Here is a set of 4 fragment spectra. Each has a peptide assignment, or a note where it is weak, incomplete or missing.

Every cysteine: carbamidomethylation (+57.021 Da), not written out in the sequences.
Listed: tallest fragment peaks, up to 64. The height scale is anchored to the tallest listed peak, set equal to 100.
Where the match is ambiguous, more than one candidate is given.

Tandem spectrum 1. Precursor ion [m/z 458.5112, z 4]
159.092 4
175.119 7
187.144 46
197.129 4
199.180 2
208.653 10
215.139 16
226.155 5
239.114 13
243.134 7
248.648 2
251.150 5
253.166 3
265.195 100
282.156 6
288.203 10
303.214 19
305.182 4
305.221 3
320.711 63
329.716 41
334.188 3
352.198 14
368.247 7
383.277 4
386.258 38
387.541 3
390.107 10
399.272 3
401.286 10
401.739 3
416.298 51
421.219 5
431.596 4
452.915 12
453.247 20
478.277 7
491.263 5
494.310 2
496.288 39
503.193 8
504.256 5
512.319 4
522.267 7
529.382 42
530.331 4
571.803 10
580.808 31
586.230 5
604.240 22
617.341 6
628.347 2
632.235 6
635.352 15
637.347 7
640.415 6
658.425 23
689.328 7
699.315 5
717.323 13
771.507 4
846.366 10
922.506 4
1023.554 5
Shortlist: not identified

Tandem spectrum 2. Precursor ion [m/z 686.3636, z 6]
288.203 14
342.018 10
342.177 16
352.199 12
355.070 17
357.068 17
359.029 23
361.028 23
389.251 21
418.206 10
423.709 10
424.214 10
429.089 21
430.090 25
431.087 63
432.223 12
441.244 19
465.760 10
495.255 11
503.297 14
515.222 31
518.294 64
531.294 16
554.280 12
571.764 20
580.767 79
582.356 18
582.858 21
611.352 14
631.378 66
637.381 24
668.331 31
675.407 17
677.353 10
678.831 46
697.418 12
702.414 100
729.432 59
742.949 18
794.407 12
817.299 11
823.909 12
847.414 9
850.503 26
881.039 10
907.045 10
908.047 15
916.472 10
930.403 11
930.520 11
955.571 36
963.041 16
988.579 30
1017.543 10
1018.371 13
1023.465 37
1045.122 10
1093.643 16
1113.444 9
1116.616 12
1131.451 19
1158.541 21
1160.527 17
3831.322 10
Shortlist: no reliable match

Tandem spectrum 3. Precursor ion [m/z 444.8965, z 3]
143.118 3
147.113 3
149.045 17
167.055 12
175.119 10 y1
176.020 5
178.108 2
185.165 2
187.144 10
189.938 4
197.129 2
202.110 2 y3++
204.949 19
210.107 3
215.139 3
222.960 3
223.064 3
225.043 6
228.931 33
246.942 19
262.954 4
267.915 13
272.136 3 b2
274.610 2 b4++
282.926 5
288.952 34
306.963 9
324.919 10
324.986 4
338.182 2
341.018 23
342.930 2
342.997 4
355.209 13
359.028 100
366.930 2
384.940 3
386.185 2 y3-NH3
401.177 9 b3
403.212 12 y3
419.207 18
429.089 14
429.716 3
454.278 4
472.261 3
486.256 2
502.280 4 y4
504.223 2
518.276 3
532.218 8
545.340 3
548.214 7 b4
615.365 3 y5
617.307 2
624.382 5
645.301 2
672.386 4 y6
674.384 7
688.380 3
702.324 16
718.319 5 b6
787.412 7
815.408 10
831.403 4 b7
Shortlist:
1) RDEM[+15.9949]LGLVPMR (prob. 85%)
2) another sequence or form (prob. 15%)
Modifications: oxidation on M4 | Calculated monoisotopic mass: 1331.6690 Da | Mass error: -1.0 ppm

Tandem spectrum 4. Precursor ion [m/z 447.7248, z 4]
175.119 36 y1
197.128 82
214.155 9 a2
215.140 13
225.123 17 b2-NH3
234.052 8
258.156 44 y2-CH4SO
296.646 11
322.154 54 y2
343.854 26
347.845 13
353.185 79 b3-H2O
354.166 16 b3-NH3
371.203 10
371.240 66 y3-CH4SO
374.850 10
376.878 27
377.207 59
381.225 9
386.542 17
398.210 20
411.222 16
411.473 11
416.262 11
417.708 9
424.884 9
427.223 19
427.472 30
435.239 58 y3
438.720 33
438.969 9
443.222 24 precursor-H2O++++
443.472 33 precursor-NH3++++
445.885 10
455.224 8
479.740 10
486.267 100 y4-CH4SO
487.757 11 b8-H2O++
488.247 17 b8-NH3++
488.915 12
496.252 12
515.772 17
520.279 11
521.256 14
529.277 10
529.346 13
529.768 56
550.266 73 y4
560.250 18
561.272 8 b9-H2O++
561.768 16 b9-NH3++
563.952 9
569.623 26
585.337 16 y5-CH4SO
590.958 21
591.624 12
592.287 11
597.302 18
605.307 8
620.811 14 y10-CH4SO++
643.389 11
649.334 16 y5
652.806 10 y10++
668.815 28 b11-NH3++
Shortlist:
1) QLELHKDQM[+15.9949]VDIM[+15.9949]R (prob. 90%)
Modifications: oxidation on M9 and oxidation on M13 | Calculated monoisotopic mass: 1786.8706 Da | Mass error: -0.3 ppm | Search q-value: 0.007

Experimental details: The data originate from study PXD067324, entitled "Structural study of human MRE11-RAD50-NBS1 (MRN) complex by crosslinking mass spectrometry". Organism(s): Homo sapiens. Crosslinking mass spectrometry of purified recombinant human MRE11-RAD50-NBS1 (MRN) complex bound to DNA in the presence of ATM, to support cryo-EM structural models of DNA end sensing. One crosslinked gel sample was injected twice with two stepped collision energy settings. Protein cleavage by trypsin. The mass spectrometer was Orbitrap Exploris 480. The software merged each recognised isotope cluster into one peak at charge 1.